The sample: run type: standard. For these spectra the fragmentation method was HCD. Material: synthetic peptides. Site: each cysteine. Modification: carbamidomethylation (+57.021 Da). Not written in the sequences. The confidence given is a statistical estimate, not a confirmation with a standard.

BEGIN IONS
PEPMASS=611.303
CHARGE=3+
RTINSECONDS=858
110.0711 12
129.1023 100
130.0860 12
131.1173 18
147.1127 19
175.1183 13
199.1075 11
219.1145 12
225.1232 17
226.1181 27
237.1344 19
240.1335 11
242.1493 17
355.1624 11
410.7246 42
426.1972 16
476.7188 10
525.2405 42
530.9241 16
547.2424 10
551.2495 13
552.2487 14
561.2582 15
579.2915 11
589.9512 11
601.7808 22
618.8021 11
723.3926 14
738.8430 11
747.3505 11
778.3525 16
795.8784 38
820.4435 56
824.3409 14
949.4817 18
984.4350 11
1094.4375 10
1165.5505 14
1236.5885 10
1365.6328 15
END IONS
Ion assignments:
175.1183 → y(1)
723.3926 → y(6)
820.4435 → y(7)
410.7246 → y(7)++
949.4817 → y(8)
1165.5505 → y(10)
1236.5885 → y(11)
618.8021 → y(11)++
1365.6328 → y(12)
747.3505 → y(13)++
795.8784 → y(14)++
530.9241 → y(14)+++
242.1493 → b(2)
738.8430 → y(13)-NH3++
225.1232 → b(2)-NH3
355.1624 → internal PQE
426.1972 → internal PQEA
110.0711 → imm. H
Peptide call: IQPQEASEEPPAHKDR - secure, 99%
Modified residues: none; Formula: C77H122N24O28; Calculated monoisotopic mass: 1830.8860 Da; Bond coverage: 9 of 15; Observed mass: 1830.887 Da; Order not shown by the fragments: I1-Q2, S7-E8, P11-D15